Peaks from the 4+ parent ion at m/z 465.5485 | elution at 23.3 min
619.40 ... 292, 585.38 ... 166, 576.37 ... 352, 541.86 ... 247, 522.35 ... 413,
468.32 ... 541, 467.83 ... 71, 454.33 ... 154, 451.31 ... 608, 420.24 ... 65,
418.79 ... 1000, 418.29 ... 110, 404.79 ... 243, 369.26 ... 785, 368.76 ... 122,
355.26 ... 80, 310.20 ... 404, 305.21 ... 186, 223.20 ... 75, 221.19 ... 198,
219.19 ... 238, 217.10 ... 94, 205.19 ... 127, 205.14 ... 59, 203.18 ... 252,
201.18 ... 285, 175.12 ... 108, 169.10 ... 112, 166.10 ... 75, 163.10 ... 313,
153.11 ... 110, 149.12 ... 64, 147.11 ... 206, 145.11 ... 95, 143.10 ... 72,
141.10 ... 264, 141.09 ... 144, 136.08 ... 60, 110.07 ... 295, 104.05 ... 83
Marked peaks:
| m/z | ion |
|---|---|
| 451.31 | y1 |
| 522.35 | y2 |
| 619.40 | y3 |
| 310.20 | y3++ |
| 369.26 | b1++ |
| 418.79 | b2++ |
| 468.32 | b3++ |
| 541.86 | b4++ |
| 585.38 | b5++ |
| 576.37 | b5-H2O++ |
| 141.10 | internal AP-CO |
| 169.10 | internal AP |
| 305.21 | tag ion |
Best match: [iTRAQ8plex]-K[iTRAQ8plex]VVFSAPAK[iTRAQ8plex]
Certainty: 90%
Error: -8.6 ppm
Neutral mass: 1858.165 Da
Residues whose order the peaks leave open: none

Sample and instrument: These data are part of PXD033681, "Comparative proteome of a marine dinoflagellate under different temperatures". In terms of species, the sample is from Prorocentrum donghaiense. Recorded for this sample: material: cells; medium: K medium in filtered seawater (30 psu); itraq mix: 19, 22, 25 and 28 °C, two biological replicates each. Digestion enzyme: trypsin. Instrument used: Q Exactive. Fragmentation used: HCD.